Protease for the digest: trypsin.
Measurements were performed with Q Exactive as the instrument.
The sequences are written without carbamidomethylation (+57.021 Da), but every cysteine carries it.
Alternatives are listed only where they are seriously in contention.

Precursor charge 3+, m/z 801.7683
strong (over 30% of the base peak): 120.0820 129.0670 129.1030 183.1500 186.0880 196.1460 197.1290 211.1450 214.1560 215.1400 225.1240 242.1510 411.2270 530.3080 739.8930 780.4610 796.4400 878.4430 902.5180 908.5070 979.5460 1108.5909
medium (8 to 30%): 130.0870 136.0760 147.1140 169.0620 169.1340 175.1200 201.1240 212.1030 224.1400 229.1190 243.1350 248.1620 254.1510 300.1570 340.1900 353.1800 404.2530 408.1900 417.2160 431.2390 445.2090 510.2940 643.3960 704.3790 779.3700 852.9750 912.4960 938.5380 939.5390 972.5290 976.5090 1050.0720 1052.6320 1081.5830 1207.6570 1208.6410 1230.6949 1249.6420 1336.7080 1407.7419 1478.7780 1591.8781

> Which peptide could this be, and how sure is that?
GQGSIQQLLAAEVEAQHIVNAAR (0.99)

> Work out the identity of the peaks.
169.0620 b2-17 | 175.1200 y1 | 186.0880 b2 | 300.1570 internal-AEV | 431.2390 y4 | 530.3080 y5 | 643.3960 y6 | 704.3790 y13(2+) | 739.8930 y14(2+) | 780.4610 y7 | 796.4400 y15(2+) | 852.9750 y16(2+) | 908.5070 y8 | 972.5290 y18-17(2+) | 979.5460 y9 | 1108.5909 y10 | 1207.6570 y11 | 1336.7080 y12 | 1407.7419 y13 | 1478.7780 y14 | 1591.8781 y15

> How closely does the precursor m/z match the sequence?
That is an error of +6.8 ppm, since the calculated m/z is 801.7628.

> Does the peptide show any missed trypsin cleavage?
Missed sites: 0.